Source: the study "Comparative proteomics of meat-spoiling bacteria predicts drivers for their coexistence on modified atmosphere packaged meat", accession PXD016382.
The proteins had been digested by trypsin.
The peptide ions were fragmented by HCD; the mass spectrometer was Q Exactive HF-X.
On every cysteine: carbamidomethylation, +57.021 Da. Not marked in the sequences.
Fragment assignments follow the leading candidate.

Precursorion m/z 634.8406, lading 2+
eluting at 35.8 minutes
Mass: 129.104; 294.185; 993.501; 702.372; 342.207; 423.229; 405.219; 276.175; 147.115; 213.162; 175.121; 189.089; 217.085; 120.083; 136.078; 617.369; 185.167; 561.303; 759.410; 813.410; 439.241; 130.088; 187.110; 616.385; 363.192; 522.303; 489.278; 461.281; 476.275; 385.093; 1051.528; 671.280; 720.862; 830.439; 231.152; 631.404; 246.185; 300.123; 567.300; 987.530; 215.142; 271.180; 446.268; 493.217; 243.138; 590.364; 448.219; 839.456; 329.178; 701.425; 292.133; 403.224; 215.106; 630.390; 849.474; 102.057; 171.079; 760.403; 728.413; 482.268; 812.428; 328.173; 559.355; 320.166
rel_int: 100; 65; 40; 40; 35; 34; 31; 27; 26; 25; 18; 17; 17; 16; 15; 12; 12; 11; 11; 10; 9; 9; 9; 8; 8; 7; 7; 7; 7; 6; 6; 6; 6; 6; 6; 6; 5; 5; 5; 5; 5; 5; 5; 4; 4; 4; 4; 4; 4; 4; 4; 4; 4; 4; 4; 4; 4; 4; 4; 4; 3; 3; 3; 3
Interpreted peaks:
  147.12 y1
  363.19 y3
  476.28 y4
  702.37 y6
  830.44 y7
  561.30 y9(2+)
  276.18 b2
  439.24 b3
  567.30 b4
  993.50 b8
  129.10 y1-H2O
  130.09 y1-NH3
  812.43 y7-H2O
  813.41 y7-NH3
  102.06 imm(E)
  120.08 imm(F)
  136.08 imm(Y)
Ranked matches:
- FKYQPELSEK	99%
Modified residues: none
Elemental formula: C59H89N13O18
Calculated monoisotopic mass: 1267.6449 Da
Precursor error: +17.2 ppm
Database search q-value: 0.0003
Organism: Carnobacterium maltaromaticum
Residues the ladder does not order: P5-E6
Further peaks fit a co-eluting peptide: SESDM(ox)AALAEVK/2 at m/z 633.81, with b2 217.09, y2 246.19, y4 446.27, y5 559.36, y6 630.39, y7 701.43